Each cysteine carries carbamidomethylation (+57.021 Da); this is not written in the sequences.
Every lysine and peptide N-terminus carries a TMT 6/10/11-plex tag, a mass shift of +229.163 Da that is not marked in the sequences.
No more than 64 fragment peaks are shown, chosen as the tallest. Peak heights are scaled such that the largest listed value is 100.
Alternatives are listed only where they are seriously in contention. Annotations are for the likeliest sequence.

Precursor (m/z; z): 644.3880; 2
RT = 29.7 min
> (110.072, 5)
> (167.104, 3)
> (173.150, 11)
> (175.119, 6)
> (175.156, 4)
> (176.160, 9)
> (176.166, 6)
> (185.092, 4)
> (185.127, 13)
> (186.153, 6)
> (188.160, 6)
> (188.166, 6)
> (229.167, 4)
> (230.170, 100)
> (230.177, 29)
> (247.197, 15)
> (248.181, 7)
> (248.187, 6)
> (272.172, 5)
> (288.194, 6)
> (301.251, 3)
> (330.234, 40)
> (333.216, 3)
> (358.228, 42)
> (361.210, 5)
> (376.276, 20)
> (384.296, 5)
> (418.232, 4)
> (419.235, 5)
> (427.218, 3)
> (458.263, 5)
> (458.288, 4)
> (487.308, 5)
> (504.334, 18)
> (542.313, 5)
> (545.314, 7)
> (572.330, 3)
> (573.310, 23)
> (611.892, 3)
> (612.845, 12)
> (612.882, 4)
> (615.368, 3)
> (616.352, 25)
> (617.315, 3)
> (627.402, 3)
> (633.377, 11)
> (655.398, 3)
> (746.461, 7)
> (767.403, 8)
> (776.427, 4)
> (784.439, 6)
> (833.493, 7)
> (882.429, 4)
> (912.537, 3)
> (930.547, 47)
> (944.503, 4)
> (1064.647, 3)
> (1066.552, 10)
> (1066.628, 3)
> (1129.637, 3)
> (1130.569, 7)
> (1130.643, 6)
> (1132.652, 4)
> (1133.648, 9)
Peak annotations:
* 376.276 = y(1)+ +K
* 504.334 = y(2)+ +Q
* 633.377 = y(3)+ +E
* 746.461 = y(4)+ +L
* 833.493 = y(5)+ +S
* 930.547 = y(6)+ +P
* 358.228 = b(1)+ +Q
* 542.313 = b(3)+ +PS
* 655.398 = b(4)+ +L
* 784.439 = b(5)+ +E
* 487.308 = y(2)-NH3+
* 615.368 = y(3)-H2O+
* 616.352 = y(3)-NH3+
* 912.537 = y(6)-H2O+
* 330.234 = a(1)+
* 627.402 = a(4)+
* 427.218 = internal-PSLE
* 230.170 = whole tag
Ranked matches:
  QPSLEQK (confidence 99%)
Elemental formula: C51[13C]8H100N12[15N]2O17 | Cleavages seen: 6 of 6 | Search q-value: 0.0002 | From protein: Apoptotic chromatin condensation inducer in the nucleus (ACIN1, Q9UKV3) | Location: 549-555 | Species: Homo sapiens | Stretches of unproven order: none

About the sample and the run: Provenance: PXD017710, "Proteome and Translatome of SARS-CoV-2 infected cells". The biological source of the sample is Homo sapiens. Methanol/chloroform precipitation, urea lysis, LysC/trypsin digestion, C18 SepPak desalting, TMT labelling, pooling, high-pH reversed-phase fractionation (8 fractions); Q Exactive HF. Recorded for this sample: run type: fraction series; material: cells; fraction: 4. The proteins underwent trypsin digestion. The mass spectrometer used was Q Exactive HF, with HCD as the fragmentation method.